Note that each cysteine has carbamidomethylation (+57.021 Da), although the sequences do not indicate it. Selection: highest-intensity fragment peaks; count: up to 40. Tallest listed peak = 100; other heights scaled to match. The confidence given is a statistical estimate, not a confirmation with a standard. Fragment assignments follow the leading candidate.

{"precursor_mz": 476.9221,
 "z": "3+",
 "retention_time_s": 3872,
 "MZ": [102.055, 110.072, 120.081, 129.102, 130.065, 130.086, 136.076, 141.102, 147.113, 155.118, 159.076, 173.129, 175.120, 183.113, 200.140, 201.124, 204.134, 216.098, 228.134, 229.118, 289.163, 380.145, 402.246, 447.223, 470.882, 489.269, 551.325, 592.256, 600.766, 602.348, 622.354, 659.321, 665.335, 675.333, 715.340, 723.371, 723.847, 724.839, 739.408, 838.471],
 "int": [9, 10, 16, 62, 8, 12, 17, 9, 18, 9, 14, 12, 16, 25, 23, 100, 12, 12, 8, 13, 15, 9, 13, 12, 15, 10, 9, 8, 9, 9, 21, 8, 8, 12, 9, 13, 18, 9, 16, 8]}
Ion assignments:
201.124  b2
129.102  y1-18
183.113  b2-18
147.113  y1
120.081  imm. F
739.408  y6
173.129  a2
130.086  y1-17
489.269  y4
110.072  imm. H
602.348  y5
102.055  imm. E
665.335  y11^2
838.471  y7
Assignment: VTNEFVHIN[+0.9840]NLK (0.55); VTNEFVHINN[+0.9840]LK (0.40)
The site of the modification is ambiguous.
Precursor neutral mass: 1427.744 Da

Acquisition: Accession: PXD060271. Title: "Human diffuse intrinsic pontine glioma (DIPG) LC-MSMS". The biological source of the sample is Homo sapiens. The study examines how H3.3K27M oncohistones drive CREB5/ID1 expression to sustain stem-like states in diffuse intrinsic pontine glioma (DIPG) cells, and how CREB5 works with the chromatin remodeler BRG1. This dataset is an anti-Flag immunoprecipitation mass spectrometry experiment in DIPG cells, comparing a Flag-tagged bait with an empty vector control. Peptides were produced with trypsin as the protease. Instrument: Q Exactive HF (fragmentation by HCD).